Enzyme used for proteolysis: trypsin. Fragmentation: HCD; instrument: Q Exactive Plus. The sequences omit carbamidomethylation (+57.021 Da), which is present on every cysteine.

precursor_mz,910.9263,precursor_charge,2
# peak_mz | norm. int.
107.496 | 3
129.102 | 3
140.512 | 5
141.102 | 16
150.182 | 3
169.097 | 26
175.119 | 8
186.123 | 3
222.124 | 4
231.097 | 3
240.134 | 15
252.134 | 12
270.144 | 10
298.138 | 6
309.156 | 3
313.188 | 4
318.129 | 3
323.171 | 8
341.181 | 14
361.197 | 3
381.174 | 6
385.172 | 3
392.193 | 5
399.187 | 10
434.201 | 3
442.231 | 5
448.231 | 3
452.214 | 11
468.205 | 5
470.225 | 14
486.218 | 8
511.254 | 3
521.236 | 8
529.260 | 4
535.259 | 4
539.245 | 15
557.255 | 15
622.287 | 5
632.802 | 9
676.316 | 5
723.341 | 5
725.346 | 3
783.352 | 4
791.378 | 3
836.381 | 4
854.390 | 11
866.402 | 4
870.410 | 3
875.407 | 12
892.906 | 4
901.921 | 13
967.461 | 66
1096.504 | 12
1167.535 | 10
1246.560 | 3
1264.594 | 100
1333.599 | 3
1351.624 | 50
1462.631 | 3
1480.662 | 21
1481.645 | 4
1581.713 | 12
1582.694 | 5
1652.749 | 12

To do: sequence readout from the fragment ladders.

With m/z 910.9263 and charge 2+, the precursor has a neutral mass of 1819.838 Da.

The y ions, taken from the C-terminus, build up from water plus a proton (19.018):
y1 175.119: +156.101 = R
y2 361.197: +186.078 = W
y3 448.231: +87.034 = S
y4 535.259: +87.028 = S
y5 622.287: +87.028 = S
y6 723.341: +101.054 = T
y7 870.410: +147.069 = F
y8 967.461: +97.051 = P
y9 1096.504: +129.043 = E
y10 1167.535: +71.031 = A
y11 1264.594: +97.059 = P
y12 1351.624: +87.030 = S
y13 1480.662: +129.038 = E
y14 1581.713: +101.051 = T
y15 1652.749: +71.036 = A
Going from the last y ion to the whole peptide (MH+): 168.10 = possibly A + P (order not shown)

b ladder, starting at 1.007 for a proton, read from the N-terminus:
b2 169.097: +168.090 = possibly A + P (order not shown)
b3 240.134: +71.037 = A
b4 341.181: +101.047 = T
b5 470.225: +129.044 = E
b6 557.255: +87.030 = S
b8 725.346: +168.091 = possibly A + P (order not shown)
b9 854.390: +129.044 = E

Sequence with mass gaps: <168.090>ATESPAEPFTSSSWR.

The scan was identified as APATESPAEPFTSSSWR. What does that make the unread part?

168.090 Da is AP, whose residues add up to 168.090.
Total: 1819.838 Da calculated, 1819.838 Da from the precursor.

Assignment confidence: near certain, 99%
Fragment matches: y11 (1264.594) | y8 (967.461) | y12 (1351.624) | b2 (169.097) | y13 (1480.662) | a2 (141.102) | b3 (240.134) | b6 (557.255) | b6-H2O (539.245) | b5 (470.225) | b4 (341.181) | precursor-H2O^2+ (901.921) | y16^2+ (875.407) | y9 (1096.504) | y14 (1581.713) | y15 (1652.749) | int. PAT-H2O (252.134) | b9 (854.390) | b5-H2O (452.214) | int. PAT (270.144) | y10 (1167.535) | int. PATE (399.187) | y11^2+ (632.802) | b4-H2O (323.171) | y1 (175.119) | int. PATES (486.218) | int. PAE (298.138) | y5 (622.287) | y12^2+ (676.316) | y6 (723.341) | a5 (442.231) | a6 (529.260) | y4 (535.259) | y16-H2O^2+ (866.402) | b3-H2O (222.124) | a4 (313.188) | b9-H2O (836.381) | int. ESPA (385.172) | y7 (870.410) | int. TE (231.097) | y3 (448.231) | y2 (361.197) | int. TES (318.129) | b8 (725.346)